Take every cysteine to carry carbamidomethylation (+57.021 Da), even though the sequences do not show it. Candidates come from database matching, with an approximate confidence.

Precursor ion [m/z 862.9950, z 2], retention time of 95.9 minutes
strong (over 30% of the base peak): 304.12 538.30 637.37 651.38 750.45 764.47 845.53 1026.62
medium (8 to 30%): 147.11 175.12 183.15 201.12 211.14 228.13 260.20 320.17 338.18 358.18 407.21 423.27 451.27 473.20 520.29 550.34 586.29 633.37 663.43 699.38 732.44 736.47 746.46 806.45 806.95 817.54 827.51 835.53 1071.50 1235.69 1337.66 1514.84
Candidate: LPPYDIPGVVSVVELK
Probability correct: 90%
Close rivals: nothing close
Modifications: none | Chemical formula: C82H133N17O23 | Calculated monoisotopic mass: 1723.9760 Da | Mass error: -0.3 ppm | Share of listed intensity explained: 22% | Backbone bonds with an ion: 6 of 15 | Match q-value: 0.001 | Source protein: Nucleoporin 160 (NUP160, F1MZR0) | Species: Bos taurus | Neutral mass: 1723.975 Da
Fragment matches: [(147.11, "y(1)"), (260.20, "y(2)"), (1026.62, "y(10)"), (1514.84, "y(14)"), (806.45, "y(15)++"), (211.14, "b(2)"), (586.29, "b(5)"), (699.38, "b(6)"), (183.15, "a(2)"), (806.95, "y(15)++ M+1")]

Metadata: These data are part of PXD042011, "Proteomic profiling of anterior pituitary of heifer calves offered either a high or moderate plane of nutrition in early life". Sample: Bos taurus. Sample details: material: anterior pituitary; time: 21 weeks of age. The proteins were cleaved with trypsin. Acquired on Q Exactive HF with HCD.